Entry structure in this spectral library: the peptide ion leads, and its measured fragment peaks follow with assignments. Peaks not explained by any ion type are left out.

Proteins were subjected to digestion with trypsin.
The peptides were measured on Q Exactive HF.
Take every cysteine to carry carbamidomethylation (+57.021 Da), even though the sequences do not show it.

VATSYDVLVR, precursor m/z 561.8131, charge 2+
143.117; 46 "a2" | 171.112; 44 "b2" | 173.091; 3 "AT internal" | 175.118; 56 "y1" |
189.086; 8 "TS internal" | 274.185; 7 "y2" | 387.269; 8 "y3" | 467.751; 7 "y8-H2O++" |
486.337; 39 "y4" | 503.269; 32 "y9-H2O++" | 601.364; 47 "y5" | 764.425; 63 "y6" |
851.457; 59 "y7" | 952.504; 100 "y8" | 1023.545; 31 "y9"
Assignment confidence: 99%

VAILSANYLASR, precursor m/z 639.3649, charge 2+
143.117; 9 "a2" | 157.132; 2 "AI-CO internal" | 171.112; 31 "b2" | 175.118; 14 "y1" |
185.128; 2 "AI internal" | 199.179; 19 "IL-CO internal" | 201.122; 4 "LS internal" | 227.174; 4 "IL internal" |
284.195; 34 "b3" | 333.186; 4 "y3" | 446.269; 4 "y4" | 609.331; 2 "y5" |
723.372; 18 "y6" | 794.409; 23 "y7" | 881.441; 100 "y8" | 994.525; 64 "y9" |
1107.614; 12 "y10"
Assignment confidence: 99%

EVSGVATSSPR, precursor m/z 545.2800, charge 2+
175.118; 10 "y1" | 201.122; 63 "a2" | 211.107; 7 "b2-H2O" | 229.117; 12 "b2" |
244.128; 6 "VSG internal" | 272.171; 4 "y2" | 298.138; 2 "b3-H2O" | 355.160; 17 "b4-H2O" |
373.170; 4 "b4" | 446.234; 15 "y4" | 454.228; 3 "b5-H2O" | 547.282; 32 "y5" |
600.310; 4 "y6-H2O" | 618.318; 100 "y6" | 717.389; 7 "y7" | 774.406; 21 "y8" |
861.438; 88 "y9"
Assignment confidence: 99%

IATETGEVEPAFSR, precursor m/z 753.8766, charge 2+
157.132; 11 "a2" | 175.118; 7 "y1" | 185.127; 27 "b2" | 231.096; 19 "TE internal" |
262.149; 6 "y2" | 268.164; 7 "b3-H2O" | 286.174; 10 "b3" | 332.143; 3 "TET internal" |
397.205; 6 "b4-H2O" | 577.306; 98 "y5" | 652.809; 7 "y12-H2O++" | 688.332; 3 "y6-H2O" |
706.348; 49 "y6" | 744.861; 10 "precursor-H2O++" | 805.414; 65 "y7" | 934.459; 15 "y8" |
991.479; 100 "y9" | 1092.526; 80 "y10" | 1221.572; 21 "y11" | 1322.617; 22 "y12"
Assignment confidence: 99%